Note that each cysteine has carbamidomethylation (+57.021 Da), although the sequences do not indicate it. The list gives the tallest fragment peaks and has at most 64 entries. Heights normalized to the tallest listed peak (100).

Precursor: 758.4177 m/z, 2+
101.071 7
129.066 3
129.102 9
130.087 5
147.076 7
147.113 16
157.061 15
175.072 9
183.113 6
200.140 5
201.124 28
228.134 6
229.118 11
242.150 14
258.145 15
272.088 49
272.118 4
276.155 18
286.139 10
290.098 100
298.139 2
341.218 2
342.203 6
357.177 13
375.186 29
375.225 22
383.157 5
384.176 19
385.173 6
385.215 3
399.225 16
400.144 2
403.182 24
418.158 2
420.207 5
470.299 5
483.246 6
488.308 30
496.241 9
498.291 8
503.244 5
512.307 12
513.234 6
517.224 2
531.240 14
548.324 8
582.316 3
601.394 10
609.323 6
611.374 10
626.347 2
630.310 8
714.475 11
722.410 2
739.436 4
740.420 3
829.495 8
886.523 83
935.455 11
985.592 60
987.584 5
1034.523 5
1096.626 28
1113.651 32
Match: SSDIQVGDLIIVEK (prob. 55%); SSN[Deamidated]IQVGDLIIVEK (prob. 35%)
More than one peptide fits the precursor and some of the fragments.
Peak assignments under the best match:
101.071  imm Q
129.102  y1-H2O
130.087  y1-NH3
147.076  a2
147.113  y1
157.061  b2-H2O
175.072  b2
200.140  internal QV-CO
201.124  internal DI-CO
228.134  internal QV
229.118  internal DI
242.150  internal IQ
258.145  y2-H2O
272.088  b3-H2O
276.155  y2
286.139  internal GDL
290.098  b3
341.218  internal IQV
342.203  internal DLI
357.177  internal DIQ
375.186  a4
375.225  y3
385.173  b4-H2O
399.225  internal GDLI
403.182  b4
470.299  y4-H2O
488.308  y4
503.244  a5
513.234  b5-H2O
531.240  b5
548.324  y10-H2O++
601.394  y5
630.310  b6
714.475  y6
829.495  y7
886.523  y8
985.592  y9
1096.626  y10-NH3
1113.651  y10

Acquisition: The analysed material came from Homo sapiens. Sample details: method: Q Exactive, LC-MS/MS. Proteolysis was carried out with trypsin. Peptides were fragmented with HCD.